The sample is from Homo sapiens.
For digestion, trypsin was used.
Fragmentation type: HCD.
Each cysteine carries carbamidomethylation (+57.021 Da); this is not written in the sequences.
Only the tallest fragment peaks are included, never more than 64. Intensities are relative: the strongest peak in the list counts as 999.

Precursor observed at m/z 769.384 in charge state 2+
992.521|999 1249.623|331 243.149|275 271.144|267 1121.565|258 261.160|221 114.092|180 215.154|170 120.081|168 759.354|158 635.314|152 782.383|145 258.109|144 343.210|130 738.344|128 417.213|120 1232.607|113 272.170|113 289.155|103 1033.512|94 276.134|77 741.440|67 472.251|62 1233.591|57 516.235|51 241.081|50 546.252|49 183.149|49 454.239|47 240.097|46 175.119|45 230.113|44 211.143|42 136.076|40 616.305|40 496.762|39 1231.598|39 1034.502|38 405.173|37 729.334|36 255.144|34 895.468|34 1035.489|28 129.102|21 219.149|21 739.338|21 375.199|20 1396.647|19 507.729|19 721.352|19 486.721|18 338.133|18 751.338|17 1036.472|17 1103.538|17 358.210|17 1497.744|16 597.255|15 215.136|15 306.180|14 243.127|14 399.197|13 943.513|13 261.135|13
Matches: {"(ac)-VFQEPLFYEAPR": 0.99}
PTMs: acetylation on the N-terminus
Molecular formula: C74H104N16O20
Calculated mass: 1536.7613 Da
Explained intensity: 71%
Protein's organism: Homo sapiens
Residues the ladder does not order: V1-F2
Fragment annotation: y1 175.119; y2 272.170; y3 343.210; y4 472.251; y5 635.314; y6 782.383; y7 895.468; y8 992.521; y8^2 496.762; y9 1121.565; y10 1249.623; b2 289.155; b3 417.213; b4 546.252; y2-NH3 255.144; y4-H2O 454.239; y10-H2O^2 616.305; b2-H2O 271.144; a1 114.092; a2 261.160; internal PL-CO 183.149; internal PL 211.143; internal QE-CO 230.113; internal QE-H2O 240.097; internal QE 258.109; internal FQ 276.134; internal PLF 358.210; internal PLFYEA 721.352; imm(F) 120.081; imm(Y) 136.076